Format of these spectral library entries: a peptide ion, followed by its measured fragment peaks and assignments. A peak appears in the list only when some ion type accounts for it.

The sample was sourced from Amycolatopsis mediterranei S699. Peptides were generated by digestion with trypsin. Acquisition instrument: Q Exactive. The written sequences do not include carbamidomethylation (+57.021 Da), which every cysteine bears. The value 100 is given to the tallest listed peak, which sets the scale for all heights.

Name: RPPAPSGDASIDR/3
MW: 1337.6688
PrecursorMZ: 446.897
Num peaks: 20
157.096 4 internal PS-CO
157.109 4 y1-H2O
158.092 5 y1-NH3
159.076 5 internal AS
175.118 40 y1
185.091 4 internal PS
254.159 20 b2
290.143 14 y2
357.137 5 internal PSGD
394.255 48 a4
403.231 25 y3
422.249 100 b4
490.261 53 y4
561.297 33 y5
606.334 7 b6
676.318 13 y6
733.342 16 y7
760.376 7 b8-H2O
778.375 20 b8
820.369 14 y8
ID confidence: 99%

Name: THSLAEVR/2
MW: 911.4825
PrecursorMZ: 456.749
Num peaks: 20
72.081 17 imm V
74.061 9 a1
84.045 9 imm E-H2O
86.097 34 imm L/I
110.071 65 imm H
112.087 4 imm R-NH3
158.092 4 y1-NH3
175.119 36 y1
211.119 13 a2
239.113 60 b2
257.161 3 y2-NH3
274.187 27 y2
326.146 8 b3
397.218 12 y7-H2O++
406.226 19 y7++
447.739 11 parent-H2O++
474.267 9 y4
587.347 19 y5
656.371 5 y6-H2O
674.383 100 y6
ID confidence: 99%

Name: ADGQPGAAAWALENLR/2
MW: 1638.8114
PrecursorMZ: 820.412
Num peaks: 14
175.118 9 y1
186.087 8 internal GQ
187.071 22 b2
368.193 7 internal PGAAA
402.244 8 y3
634.843 30 y12++
644.370 8 y5
715.408 27 y6
901.495 31 y7
972.529 29 y8
1043.552 23 y9
1114.585 8 y10
1171.610 17 y11
1268.677 100 y12
ID confidence: 99%

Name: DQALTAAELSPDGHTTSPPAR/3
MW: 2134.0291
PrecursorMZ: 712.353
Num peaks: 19
175.119 11 y1
201.086 10 internal AE
215.138 22 internal LT
227.067 7 b2-NH3
244.093 100 b2
315.129 88 b3
373.170 9 internal TAAE
428.216 8 b4
440.260 27 y4
568.276 50 y11++
611.790 29 y12++
628.337 9 y6
729.383 13 y7
768.370 39 y15++
854.411 38 y17++
923.461 14 y9
1135.543 69 y11
1222.569 32 y12
1335.648 9 y13
ID confidence: 99%